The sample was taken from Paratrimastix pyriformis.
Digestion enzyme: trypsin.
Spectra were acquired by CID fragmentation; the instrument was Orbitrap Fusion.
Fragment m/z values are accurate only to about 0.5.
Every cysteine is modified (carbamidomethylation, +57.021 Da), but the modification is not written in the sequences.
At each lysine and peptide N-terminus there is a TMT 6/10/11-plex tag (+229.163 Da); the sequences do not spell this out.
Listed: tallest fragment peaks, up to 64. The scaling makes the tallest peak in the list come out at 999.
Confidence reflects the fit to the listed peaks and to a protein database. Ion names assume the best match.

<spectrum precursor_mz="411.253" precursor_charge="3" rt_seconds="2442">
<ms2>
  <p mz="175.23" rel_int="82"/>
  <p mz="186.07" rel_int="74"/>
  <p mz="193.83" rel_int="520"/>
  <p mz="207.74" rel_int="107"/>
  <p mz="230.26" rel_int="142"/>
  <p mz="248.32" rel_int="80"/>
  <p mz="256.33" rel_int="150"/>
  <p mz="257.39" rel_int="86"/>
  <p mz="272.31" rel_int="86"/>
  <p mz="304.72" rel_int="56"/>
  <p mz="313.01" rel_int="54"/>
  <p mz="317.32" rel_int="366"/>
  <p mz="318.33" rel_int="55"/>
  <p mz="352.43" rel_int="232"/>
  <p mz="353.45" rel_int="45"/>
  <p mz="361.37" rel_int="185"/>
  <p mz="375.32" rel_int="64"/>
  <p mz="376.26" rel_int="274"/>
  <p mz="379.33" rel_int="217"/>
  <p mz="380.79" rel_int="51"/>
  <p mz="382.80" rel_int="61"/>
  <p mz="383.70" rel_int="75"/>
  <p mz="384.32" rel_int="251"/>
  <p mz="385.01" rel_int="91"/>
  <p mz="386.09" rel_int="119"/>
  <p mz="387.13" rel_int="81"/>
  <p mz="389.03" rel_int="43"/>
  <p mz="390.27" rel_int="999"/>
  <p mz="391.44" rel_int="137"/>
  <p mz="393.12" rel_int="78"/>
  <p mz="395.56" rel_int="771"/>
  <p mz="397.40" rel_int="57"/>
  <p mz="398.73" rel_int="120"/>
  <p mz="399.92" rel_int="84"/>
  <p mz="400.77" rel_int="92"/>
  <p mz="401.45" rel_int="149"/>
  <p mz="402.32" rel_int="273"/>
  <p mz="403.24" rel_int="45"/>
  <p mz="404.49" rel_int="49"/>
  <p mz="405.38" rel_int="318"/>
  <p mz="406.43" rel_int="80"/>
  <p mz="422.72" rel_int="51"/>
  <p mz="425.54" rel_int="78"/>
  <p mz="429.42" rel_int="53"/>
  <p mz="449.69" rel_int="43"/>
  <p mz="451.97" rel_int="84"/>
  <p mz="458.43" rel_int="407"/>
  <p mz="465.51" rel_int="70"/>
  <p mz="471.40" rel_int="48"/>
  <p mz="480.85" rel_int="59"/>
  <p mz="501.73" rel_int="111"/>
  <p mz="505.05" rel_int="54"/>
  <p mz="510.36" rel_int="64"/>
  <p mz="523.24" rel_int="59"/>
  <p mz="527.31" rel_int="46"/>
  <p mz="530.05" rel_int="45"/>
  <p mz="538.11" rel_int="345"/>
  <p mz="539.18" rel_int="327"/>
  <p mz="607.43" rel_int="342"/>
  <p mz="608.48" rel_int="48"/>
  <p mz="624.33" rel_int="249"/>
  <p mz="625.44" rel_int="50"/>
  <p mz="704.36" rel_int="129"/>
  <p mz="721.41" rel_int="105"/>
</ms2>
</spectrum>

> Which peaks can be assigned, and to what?
175.23: y1, 272.31: y2, 317.32: b1, 361.37: y6²⁺, 405.38: prec-H2O³⁺, 458.43: y8²⁺, 480.85: b7²⁺, 527.31: y4, 624.33: y5, 625.44: y5 isotope, 721.41: y6

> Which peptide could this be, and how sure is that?
- SPPPPVRPR [near certain]

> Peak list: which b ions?
b1 and b7.

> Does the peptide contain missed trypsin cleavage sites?
None present.

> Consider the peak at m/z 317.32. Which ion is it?
Assignment for m/z 317.32: b1, i.e. the first residue (S), charge 1+.

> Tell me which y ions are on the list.
y1, y2, y4, y5, y6 and y8.